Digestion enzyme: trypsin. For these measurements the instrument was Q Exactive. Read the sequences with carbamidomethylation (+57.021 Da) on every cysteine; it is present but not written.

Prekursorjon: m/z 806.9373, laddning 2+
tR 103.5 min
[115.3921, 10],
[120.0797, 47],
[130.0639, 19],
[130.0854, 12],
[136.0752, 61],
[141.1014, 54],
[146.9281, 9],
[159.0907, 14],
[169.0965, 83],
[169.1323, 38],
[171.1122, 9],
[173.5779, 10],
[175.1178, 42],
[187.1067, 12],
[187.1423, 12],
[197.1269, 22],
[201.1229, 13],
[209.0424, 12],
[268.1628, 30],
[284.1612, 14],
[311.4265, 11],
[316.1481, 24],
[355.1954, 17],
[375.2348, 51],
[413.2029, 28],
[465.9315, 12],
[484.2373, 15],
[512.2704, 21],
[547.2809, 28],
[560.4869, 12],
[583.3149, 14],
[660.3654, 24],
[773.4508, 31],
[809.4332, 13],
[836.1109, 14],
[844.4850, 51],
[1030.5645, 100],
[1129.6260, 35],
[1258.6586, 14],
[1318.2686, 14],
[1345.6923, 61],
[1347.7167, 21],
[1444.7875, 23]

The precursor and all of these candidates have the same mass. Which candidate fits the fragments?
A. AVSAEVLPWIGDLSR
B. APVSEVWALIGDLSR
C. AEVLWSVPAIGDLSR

B
b and y ion matches: 5 for A, 16 for B and 4 for C.

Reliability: almost certain
Assigned peaks:
y9: 1030.5645
b2: 169.0965
y12: 1345.6923
a2: 141.1014
y3: 375.2348
y8: 844.4850
y1: 175.1178
int(PV-28): 169.1323
y10: 1129.6260
y7: 773.4508
b3: 268.1628
int(PVSE): 413.2029
y5: 547.2809
int(VSE): 316.1481
y6: 660.3654
y13: 1444.7875
int(PV): 197.1269
int(PVSEV): 512.2704
b4: 355.1954
b5: 484.2373
y11: 1258.6586
b6: 583.3149
immonium W: 159.0907
int(PVS): 284.1612
int(LS): 201.1229
int(VS): 187.1067
int(IG): 171.1122